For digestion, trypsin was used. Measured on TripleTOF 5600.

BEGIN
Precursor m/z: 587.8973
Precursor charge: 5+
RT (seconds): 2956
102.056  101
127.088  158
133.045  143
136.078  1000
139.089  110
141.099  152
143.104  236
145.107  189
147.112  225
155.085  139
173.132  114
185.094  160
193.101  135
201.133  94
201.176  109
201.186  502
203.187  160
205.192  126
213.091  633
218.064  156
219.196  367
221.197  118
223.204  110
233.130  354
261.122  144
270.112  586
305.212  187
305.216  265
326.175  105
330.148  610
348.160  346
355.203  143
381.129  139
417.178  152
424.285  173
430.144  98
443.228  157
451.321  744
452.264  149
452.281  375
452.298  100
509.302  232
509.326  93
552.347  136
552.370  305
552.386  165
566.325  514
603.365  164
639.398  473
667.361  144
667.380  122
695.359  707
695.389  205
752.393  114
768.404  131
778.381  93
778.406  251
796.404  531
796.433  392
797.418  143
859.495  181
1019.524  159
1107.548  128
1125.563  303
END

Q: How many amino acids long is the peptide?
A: It contains 21 residues.

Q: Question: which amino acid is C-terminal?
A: K = lysine.

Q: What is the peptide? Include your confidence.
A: [+304.2054]-FGGETPYSIMFGPDIC[+57.0215]GYSTK[+304.2054]
P(correct): 0.99

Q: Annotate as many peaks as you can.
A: {"E immonium": 102.056, "C(cam) immonium": 133.045, "Y immonium": 136.078, "whole tag": 305.212, "int FGPD": 417.178, "a(1)": 424.285, "y(1)": 451.321, "b(1)": 452.281, "b(2)": 509.302, "y(2)": 552.370, "b(3)": 566.325, "y(3)": 639.398, "b(4)": 695.359, "b(5)-H2O": 778.406, "b(5)": 796.404, "y(5)": 859.495, "y(6)": 1019.524, "b(8)-H2O": 1125.563}